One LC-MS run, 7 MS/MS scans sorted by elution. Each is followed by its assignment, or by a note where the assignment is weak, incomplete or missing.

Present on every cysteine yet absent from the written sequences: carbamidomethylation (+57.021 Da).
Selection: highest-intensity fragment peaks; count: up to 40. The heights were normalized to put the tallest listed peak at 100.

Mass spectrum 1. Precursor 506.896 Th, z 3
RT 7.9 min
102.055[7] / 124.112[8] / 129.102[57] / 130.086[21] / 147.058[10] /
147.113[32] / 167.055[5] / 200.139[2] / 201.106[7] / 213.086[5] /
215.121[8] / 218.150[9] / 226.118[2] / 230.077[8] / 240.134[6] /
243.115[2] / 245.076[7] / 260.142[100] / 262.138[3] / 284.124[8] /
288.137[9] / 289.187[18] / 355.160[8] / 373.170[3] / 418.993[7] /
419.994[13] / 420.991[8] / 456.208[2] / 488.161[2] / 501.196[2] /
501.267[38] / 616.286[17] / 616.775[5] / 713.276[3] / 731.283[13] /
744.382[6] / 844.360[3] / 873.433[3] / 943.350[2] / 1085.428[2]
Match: [+43.0058]-MLGGDEEKDPDAAK
Confidence in the match: 99%
Not ruled out: none
Chemical formula: C61H99N17O26S
From protein: Complexin-1 (CPLX1, O14810)
Observed mass: 1517.666 Da
Assigned peaks: {"102.055": "E immonium", "129.102": "y1-H2O", "130.086": "y1-NH3", "147.058": "a1", "147.113": "y1", "200.139": "y2-H2O", "213.086": "int. DP", "218.150": "y2", "230.077": "int. GGD", "245.076": "int. DE", "260.142": "a2", "284.124": "int. PDA", "288.137": "b2", "289.187": "y3", "355.160": "int. PDAA", "373.170": "int. EKD", "456.208": "int. KDPD", "501.196": "b9-NH3++", "501.267": "y5", "744.382": "y7", "873.433": "y8"}

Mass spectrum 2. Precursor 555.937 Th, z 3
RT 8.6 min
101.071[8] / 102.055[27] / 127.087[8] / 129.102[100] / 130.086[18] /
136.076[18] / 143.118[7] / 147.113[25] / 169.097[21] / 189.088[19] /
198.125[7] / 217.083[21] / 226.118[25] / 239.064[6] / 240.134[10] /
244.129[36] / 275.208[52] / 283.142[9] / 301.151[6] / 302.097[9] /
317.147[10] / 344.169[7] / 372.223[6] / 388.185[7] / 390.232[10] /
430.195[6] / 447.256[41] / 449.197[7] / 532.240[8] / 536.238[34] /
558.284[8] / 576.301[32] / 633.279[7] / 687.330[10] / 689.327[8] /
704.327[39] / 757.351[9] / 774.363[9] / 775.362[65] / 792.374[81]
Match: DKYEPAAVSEQ[+0.9840]GDKK
Confidence in the match: 99%
Not ruled out: none
Chemical formula: C71H112N18O28
From protein: Sodium/potassium-transporting ATPase subunit alpha-1 (ATP1A1, P05023)
Observed mass: 1664.789 Da
Assigned peaks: {"102.055": "E immonium", "129.102": "y1-H2O", "130.086": "y1-NH3", "136.076": "Y immonium", "147.113": "y1", "169.097": "int. PA", "189.088": "int. SE-CO", "217.083": "int. SE", "226.118": "b2-H2O", "240.134": "int. PAA", "244.129": "b2", "275.208": "y2", "301.151": "int. GDK", "302.097": "int. Q[+0.9840]GD", "317.147": "b5++", "344.169": "y6-H2O++", "372.223": "y3-H2O", "388.185": "b7++", "390.232": "y3", "430.195": "int. Q[+0.9840]GDK", "447.256": "y4", "536.238": "b4", "558.284": "y5-H2O", "576.301": "y5", "687.330": "y6-H2O", "704.327": "b6", "757.351": "b7-H2O", "774.363": "y7-H2O", "775.362": "b7", "792.374": "y7"}

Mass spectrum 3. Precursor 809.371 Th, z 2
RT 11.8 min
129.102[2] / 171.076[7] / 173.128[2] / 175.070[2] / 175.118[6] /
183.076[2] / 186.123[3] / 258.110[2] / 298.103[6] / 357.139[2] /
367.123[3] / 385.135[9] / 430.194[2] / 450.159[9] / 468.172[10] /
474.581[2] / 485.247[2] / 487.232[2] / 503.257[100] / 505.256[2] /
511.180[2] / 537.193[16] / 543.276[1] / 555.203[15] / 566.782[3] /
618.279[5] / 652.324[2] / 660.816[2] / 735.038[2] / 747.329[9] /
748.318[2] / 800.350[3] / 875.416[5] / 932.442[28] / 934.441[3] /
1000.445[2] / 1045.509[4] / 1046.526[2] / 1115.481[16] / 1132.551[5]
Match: [-17.0265]-QADSTSIGKEDPGSSR
Confidence in the match: 99%
Not ruled out: none
Chemical formula: C64H104N20O29
From protein: G protein-regulated inducer of neurite outgrowth 1 (GPRIN1, Q7Z2K8)
Observed mass: 1616.727 Da
Assigned peaks: {"175.070": "int. SS", "175.118": "y1", "183.076": "b2", "186.123": "int. GK", "298.103": "b3", "357.139": "a4", "367.123": "b4-H2O", "385.135": "b4", "430.194": "int. GKED", "468.172": "b5-H2O", "485.247": "y5-H2O", "503.257": "y5", "555.203": "b6-H2O", "566.782": "y11++", "618.279": "y6", "660.816": "y13++", "747.329": "y7", "800.350": "precursor-H2O++", "875.416": "y8", "932.442": "y9", "1000.445": "b10", "1045.509": "y10", "1115.481": "b11", "1132.551": "y11"}

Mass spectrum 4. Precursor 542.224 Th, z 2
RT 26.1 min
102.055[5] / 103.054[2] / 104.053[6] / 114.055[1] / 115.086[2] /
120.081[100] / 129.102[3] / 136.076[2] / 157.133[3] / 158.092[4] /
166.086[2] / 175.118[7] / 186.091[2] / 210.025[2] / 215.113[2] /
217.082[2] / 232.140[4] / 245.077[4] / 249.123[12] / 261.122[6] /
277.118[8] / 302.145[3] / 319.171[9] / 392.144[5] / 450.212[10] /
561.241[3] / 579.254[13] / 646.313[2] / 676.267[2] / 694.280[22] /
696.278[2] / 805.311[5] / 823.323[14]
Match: [+42.0106]-AFEDEMSGR
Confidence in the match: 99%
Not ruled out: none
Chemical formula: C44H66N12O18S
From protein: Spectrin beta chain, non-erythrocytic 1 (SPTBN1, Q01082)
Observed mass: 1082.433 Da
Assigned peaks: {"102.055": "E immonium", "104.053": "M immonium", "114.055": "b1", "120.081": "F immonium", "158.092": "y1-NH3", "175.118": "y1", "215.113": "y2-NH3", "217.082": "int. ED-CO", "232.140": "y2", "245.077": "int. ED", "249.123": "int. FE-CO", "261.122": "b2", "277.118": "int. FE", "302.145": "y3-NH3", "319.171": "y3", "392.144": "int. FED", "450.212": "y4", "561.241": "y5-H2O", "579.254": "y5", "676.267": "y6-H2O", "694.280": "y6", "805.311": "y7-H2O", "823.323": "y7"}

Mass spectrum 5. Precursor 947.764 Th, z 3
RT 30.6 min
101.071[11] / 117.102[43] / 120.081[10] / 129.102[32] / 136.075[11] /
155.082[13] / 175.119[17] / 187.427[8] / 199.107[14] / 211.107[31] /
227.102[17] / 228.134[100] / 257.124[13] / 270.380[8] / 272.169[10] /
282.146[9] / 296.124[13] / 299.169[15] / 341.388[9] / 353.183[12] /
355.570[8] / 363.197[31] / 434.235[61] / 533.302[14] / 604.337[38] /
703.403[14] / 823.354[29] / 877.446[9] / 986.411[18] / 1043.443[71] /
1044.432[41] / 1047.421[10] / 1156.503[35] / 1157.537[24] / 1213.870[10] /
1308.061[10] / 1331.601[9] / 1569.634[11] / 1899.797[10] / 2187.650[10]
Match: VQAEN[+0.9840]DFGKGPEPESVIGYSGEDYPR
Confidence in the match: 85%
Not ruled out: none
Chemical formula: C124H181N31O46
From protein: Neurofascin (NFASC, O94856)
Observed mass: 2840.270 Da
Assigned peaks: {"101.071": "Q immonium", "120.081": "F immonium", "136.075": "Y immonium", "175.119": "y1", "211.107": "b2-NH3", "228.134": "b2", "272.169": "y2", "282.146": "b3-NH3", "299.169": "b3", "823.354": "y7", "986.411": "y8", "1043.443": "y9"}

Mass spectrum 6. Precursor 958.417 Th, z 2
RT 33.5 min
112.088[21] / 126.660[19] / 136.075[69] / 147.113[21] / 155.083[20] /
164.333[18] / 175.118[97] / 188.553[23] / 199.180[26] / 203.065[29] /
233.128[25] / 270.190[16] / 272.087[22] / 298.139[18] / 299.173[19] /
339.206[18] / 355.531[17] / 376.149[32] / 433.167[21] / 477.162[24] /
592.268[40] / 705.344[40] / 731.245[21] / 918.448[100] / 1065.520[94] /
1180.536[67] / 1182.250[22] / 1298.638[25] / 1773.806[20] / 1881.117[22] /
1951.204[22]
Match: SDSEGPYDFGGVLTNSN[+0.9840]R
Confidence in the match: 80%
Not ruled out: SDSEGPYDFGGVLTN[+0.9840]SNR, 5%
From protein: Protein SCAI (SCAI, Q8N9R8)
Observed mass: 1914.819 Da
Assigned peaks (first sequence): {"136.075": "Y immonium", "175.118": "y1", "203.065": "b2", "272.087": "b3-H2O", "433.167": "int. GPYD", "592.268": "y5", "705.344": "y6", "918.448": "y9", "1065.520": "y10", "1180.536": "y11"}

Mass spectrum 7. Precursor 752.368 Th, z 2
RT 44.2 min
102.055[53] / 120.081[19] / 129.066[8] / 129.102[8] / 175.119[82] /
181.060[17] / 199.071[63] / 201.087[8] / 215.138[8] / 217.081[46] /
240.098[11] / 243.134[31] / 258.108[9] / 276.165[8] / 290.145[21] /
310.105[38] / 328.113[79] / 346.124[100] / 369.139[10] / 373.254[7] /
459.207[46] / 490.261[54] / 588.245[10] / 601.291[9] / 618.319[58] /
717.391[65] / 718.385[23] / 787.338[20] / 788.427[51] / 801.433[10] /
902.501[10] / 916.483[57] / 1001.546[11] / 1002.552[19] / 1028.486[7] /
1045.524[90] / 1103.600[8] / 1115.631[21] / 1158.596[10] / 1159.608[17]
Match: [+42.0106]-SSEIEQAVQSLDR
Confidence in the match: 99%
Not ruled out: none
Chemical formula: C61H102N18O26
From protein: Actin-related protein 2/3 complex subunit 5-like protein (ARPC5L, Q9BPX5)
Observed mass: 1502.721 Da
Assigned peaks: {"102.055": "a1", "175.119": "y1", "199.071": "b2-H2O", "215.138": "int. EI-CO", "217.081": "b2", "240.098": "int. EQ-H2O", "243.134": "int. EI", "258.108": "int. EQ", "290.145": "y2", "328.113": "b3-H2O", "346.124": "b3", "459.207": "b4", "490.261": "y4", "588.245": "b5", "601.291": "y5-NH3", "618.319": "y5", "717.391": "y6", "787.338": "b7", "788.427": "y7", "916.483": "y8", "1045.524": "y9"}

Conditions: The origin of the sample is Homo sapiens. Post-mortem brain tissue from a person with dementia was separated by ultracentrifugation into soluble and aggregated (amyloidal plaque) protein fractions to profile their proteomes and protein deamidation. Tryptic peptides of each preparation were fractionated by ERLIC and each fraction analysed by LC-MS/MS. Conditions of this sample: run type: fraction series; material: post-mortem brain tissue; clinical group: dementia; fraction: ERLIC fraction 15. Digestion enzyme: trypsin. How were the ions fragmented? By HCD.